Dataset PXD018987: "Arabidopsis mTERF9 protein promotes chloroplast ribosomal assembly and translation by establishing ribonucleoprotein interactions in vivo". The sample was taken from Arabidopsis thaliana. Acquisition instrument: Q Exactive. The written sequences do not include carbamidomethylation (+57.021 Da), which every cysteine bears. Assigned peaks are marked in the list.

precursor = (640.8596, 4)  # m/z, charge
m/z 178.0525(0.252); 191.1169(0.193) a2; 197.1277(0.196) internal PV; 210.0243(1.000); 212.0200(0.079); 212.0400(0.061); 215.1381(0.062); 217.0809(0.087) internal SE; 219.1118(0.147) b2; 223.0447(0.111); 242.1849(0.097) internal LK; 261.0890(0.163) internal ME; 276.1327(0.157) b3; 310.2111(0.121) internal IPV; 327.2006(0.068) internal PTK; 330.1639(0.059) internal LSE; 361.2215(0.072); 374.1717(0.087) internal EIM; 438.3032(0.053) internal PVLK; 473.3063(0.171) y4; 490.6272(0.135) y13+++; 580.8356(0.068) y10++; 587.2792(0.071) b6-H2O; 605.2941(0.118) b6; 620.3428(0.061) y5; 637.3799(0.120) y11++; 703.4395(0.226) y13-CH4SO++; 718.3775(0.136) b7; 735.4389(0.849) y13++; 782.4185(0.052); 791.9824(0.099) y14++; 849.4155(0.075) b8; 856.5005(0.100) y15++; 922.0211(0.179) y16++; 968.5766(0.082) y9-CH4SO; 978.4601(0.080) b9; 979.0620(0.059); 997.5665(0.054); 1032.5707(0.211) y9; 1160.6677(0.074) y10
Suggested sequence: FAGLSEIMEIPVLKGEIIM(ox)PTKK (prob. 0.99)
Formula: C117H198N26O33S2
Calculated monoisotopic mass: 2559.4056 Da
Precursor error: +1.4 ppm
Share of listed intensity explained: 70%
Organism: Arabidopsis thaliana
Measured neutral mass: 2559.409 Da
Order not fixed by the main ion series: F1-A2, L4-E6, P11-V12, G15-I18, P20-K23